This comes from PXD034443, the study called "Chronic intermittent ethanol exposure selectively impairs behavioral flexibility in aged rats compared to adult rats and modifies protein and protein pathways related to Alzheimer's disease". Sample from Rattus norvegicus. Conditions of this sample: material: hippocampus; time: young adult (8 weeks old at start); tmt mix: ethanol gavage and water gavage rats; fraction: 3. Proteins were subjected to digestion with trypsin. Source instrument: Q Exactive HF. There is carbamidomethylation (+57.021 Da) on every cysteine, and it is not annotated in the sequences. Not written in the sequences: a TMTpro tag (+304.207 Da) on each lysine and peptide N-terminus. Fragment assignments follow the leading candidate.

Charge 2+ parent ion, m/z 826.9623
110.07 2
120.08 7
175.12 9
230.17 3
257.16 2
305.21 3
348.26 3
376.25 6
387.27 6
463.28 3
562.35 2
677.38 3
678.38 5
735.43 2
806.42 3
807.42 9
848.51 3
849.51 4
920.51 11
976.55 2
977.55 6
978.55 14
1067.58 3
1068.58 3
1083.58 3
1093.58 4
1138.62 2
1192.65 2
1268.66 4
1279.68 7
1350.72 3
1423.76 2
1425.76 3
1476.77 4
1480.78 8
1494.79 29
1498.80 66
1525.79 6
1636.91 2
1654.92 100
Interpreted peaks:
175.12,y1 +R
387.27,y3 +IV
976.55,y8
376.25,b1 +A
463.28,b2 +S
562.35,b3 +V
677.38,b4 +D
806.42,b5 +E
257.16,y2-NH3
348.26,a1
120.08,F immonium
305.21,whole tag
Likeliest peptide: ASVDELFAEIVR (good)
Theoretical neutral mass: 1651.9106 Da
Error: -0.3 ppm
Intensity explained: 14%
Bonds covered: 7 of 11
Protein: Ras-related protein Rap-2b (Rap2b, P61227)
Measured neutral mass: 1651.910 Da
Residues whose order the peaks leave open: L6-E9, I10-V11